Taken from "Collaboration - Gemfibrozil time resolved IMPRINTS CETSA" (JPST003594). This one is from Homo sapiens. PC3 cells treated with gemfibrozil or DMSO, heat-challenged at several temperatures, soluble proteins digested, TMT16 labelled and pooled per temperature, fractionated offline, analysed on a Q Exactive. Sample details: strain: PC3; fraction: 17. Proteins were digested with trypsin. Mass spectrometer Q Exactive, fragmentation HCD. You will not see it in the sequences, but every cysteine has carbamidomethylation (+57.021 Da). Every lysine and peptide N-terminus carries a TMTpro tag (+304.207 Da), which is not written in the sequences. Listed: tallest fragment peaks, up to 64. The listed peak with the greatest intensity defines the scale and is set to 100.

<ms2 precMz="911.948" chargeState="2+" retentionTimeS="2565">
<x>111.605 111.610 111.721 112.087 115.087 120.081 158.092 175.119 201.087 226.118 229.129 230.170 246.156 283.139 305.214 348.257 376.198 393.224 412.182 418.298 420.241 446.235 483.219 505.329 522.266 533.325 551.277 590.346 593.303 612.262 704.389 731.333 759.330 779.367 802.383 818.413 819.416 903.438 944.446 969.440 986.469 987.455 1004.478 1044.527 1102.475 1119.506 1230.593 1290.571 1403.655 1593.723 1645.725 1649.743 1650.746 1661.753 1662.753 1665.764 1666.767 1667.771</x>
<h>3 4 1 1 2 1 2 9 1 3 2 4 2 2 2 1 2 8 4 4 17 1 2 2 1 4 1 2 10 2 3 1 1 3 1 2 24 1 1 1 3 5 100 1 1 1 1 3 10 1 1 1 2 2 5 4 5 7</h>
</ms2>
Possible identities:
- DIGNDPQGEAEFAR, 99%
Modified residues: only the fixed ones
Chemical formula: C71[13C]7H120N20[15N]2O28
Monoisotopic mass: 1821.8818 Da
Share of listed intensity explained: 81%
Protein: Alpha-actinin-1 (ACTN1, P12814)
Protein positions: 781-794
Cleavage: one end was not made by the enzyme
Residues whose order the peaks leave open: P6-Q7, G8-E9
Annotated peaks:
112.09 → immonium R-NH3
120.08 → immonium F
158.09 → y1-NH3
175.12 → y1
201.09 → int EA
226.12 → int PQ
229.13 → y2-NH3
246.16 → y2
283.14 → int PQG
305.21 → tag ion
376.20 → y3-NH3
393.22 → y3
412.18 → int PQGE
420.24 → b1
483.22 → int PQGEA
505.33 → a2
522.27 → y4
533.33 → b2
590.35 → b3
593.30 → y5
612.26 → int PQGEAE
704.39 → b4
779.37 → y7
802.38 → b5-NH3
819.42 → b5
903.44 → precursor-NH3++
986.47 → y9-H2O
987.46 → y9-NH3
1004.48 → y9
1044.53 → b7
1102.48 → y10-NH3
1119.51 → y10
1230.59 → b9
1290.57 → y12
1403.66 → y13